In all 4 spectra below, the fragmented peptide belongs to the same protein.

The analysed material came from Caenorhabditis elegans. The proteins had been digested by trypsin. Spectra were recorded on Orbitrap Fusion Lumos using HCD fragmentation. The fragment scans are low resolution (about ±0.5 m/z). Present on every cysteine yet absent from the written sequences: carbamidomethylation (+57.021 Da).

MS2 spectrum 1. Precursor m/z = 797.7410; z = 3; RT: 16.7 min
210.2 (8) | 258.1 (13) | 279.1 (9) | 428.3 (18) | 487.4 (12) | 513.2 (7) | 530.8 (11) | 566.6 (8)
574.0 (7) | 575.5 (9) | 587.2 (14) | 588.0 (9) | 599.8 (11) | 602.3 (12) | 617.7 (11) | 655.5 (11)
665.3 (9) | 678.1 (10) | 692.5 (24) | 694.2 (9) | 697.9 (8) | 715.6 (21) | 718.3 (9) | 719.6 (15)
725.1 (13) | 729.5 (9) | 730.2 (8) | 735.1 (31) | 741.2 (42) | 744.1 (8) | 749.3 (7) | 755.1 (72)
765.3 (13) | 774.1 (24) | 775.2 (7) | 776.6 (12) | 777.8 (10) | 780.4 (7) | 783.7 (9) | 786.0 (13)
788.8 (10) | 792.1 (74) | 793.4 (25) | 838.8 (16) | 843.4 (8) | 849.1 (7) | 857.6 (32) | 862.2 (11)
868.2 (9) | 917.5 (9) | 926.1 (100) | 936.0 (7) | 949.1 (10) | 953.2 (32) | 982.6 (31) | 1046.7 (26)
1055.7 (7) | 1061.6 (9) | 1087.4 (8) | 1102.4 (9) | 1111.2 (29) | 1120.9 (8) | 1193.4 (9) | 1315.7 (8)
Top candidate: AVEQLHEEQEHSMKIDALRK
Posterior probability: 99%
Ion assignments:
487.4: y4
602.3: y5
715.6: y6
843.4: y7
1061.6: y9
599.8: y10²⁺
793.4: y13²⁺
857.6: y14²⁺
926.1: y15²⁺
982.6: y16²⁺
1046.7: y17²⁺
1111.2: y18²⁺
741.2: y18³⁺
428.3: b4
838.8: b14²⁺
953.2: b16²⁺
749.3: b19³⁺
719.6: y12-H2O²⁺
513.2: a5
655.5: y11-H2O²⁺ or y16³⁺
792.1: prec-H2O³⁺

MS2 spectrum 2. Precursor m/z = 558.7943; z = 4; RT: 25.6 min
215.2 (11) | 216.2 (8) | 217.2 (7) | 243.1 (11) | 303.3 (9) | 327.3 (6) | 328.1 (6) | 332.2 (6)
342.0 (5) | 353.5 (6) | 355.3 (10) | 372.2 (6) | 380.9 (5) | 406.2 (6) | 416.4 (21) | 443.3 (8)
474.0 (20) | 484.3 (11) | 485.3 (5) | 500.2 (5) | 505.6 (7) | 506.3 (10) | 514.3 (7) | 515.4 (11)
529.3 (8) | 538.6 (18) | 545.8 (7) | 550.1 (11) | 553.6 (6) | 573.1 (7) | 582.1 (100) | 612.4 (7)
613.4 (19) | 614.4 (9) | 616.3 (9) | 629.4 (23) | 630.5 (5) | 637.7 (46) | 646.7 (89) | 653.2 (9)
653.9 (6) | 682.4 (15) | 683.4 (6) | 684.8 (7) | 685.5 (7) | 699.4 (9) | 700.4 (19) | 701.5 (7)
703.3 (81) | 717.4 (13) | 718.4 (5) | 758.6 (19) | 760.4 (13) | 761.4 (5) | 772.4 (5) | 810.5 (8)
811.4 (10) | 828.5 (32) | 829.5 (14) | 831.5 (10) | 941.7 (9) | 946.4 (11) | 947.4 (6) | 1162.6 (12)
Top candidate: KLLEESQLESEDAMNVLRK
Posterior probability: 99%
Ion assignments:
303.3: y2
515.4: y4
629.4: y5
760.4: y6
380.9: y6²⁺
831.5: y7
946.4: y8
474.0: y8²⁺
538.6: y9²⁺
1162.6: y10
582.1: y10²⁺
646.7: y11²⁺
703.3: y12²⁺
355.3: b3
484.3: b4
613.4: b5
700.4: b6
828.5: b7
941.7: b8
612.4: y5-NH3
529.3: y9-H2O²⁺
682.4: b6-H2O
811.4: b7-NH3
327.3: a3
416.4: y3 or y7²⁺
810.5: y14²⁺ or b7-H2O
614.4: b5 13C
630.5: y5 13C
761.4: y6 13C
829.5: b7 13C
947.4: y8 13C

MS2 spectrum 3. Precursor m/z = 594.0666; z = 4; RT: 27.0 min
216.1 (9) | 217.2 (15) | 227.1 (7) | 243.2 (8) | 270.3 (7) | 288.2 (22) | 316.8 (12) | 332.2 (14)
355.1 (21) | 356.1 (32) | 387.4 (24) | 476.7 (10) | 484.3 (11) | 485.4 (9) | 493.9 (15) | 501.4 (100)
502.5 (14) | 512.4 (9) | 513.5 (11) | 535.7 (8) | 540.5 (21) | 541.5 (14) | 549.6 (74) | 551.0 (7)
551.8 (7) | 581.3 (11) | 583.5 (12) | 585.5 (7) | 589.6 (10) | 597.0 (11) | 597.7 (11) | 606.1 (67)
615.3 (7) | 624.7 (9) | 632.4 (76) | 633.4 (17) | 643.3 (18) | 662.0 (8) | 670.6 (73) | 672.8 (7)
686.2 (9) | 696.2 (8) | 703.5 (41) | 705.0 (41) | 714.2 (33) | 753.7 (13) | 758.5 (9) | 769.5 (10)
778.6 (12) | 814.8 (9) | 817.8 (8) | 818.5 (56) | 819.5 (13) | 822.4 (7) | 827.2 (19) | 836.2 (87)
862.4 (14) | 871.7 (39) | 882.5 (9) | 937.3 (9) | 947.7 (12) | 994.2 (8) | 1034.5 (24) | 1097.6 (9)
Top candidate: LRKLLEESQLESEDAMNVLR
Posterior probability: 99%
Ion assignments:
288.2: y2
387.4: y3
501.4: y4
632.4: y5
316.8: y5²⁺
703.5: y6
818.5: y7
1034.5: y9
882.5: b7
1097.6: b9
549.6: b9²⁺
606.1: b10²⁺
670.6: b11²⁺
714.2: b12²⁺
778.6: b13²⁺
836.2: b14²⁺
871.7: b15²⁺
937.3: b16²⁺
994.2: b17²⁺
484.3: y4-NH3
615.3: y5-NH3
597.0: b10-H2O²⁺
705.0: b12-H2O²⁺
769.5: b13-H2O²⁺
827.2: b14-H2O²⁺
589.6: prec-H2O⁴⁺
502.5: y4 13C
633.4: y5 13C
819.5: y7 13C

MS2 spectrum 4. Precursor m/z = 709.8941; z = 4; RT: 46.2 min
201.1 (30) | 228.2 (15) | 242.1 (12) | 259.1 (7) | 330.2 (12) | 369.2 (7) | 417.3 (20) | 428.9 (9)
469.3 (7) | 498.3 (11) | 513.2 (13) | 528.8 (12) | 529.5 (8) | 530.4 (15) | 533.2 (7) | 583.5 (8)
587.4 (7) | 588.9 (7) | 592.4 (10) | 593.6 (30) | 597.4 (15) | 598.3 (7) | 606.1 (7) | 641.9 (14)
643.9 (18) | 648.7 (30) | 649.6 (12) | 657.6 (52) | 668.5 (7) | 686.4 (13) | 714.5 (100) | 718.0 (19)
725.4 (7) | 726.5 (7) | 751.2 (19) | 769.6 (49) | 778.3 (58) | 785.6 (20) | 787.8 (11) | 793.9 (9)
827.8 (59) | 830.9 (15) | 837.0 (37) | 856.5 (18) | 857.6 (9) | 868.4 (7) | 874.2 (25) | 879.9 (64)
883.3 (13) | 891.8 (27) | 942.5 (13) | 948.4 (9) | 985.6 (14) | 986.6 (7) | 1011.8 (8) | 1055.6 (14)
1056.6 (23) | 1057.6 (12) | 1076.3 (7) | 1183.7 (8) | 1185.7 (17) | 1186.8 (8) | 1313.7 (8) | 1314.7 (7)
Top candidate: SLEEQVKQLQVQIQEAEAAALLGGKR
Posterior probability: 99%
Ion assignments:
417.3: y4
530.4: y5
714.5: y7
785.6: y8
856.5: y9
428.9: y9²⁺
985.6: y10
1056.6: y11
1185.7: y12
593.6: y12²⁺
1313.7: y13
657.6: y13²⁺
778.3: y15²⁺
827.8: y16²⁺
891.8: y17²⁺
948.4: y18²⁺
1076.3: y20²⁺
718.0: y20³⁺
751.2: y21³⁺
879.9: y24³⁺
201.1: b2
330.2: b3
587.4: b5
686.4: b6
942.5: b8
1055.6: b9
1183.7: b10
592.4: b10²⁺
641.9: b11²⁺
668.5: b6-H2O
857.6: y9 13C
986.6: y10 13C
1057.6: y11 13C
1186.8: y12 13C
1314.7: y13 13C

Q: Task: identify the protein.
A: Paramyosin (unc-15, P10567).

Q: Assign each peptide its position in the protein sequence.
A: LRKLLEESQLESEDAMNVLR (101-120), KLLEESQLESEDAMNVLRK (103-121), AVEQLHEEQEHSMKIDALRK (693-712), SLEEQVKQLQVQIQEAEAAALLGGKR (713-738).

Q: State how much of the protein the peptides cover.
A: The peptides cover 67 of the 872 residues, i.e. 8%.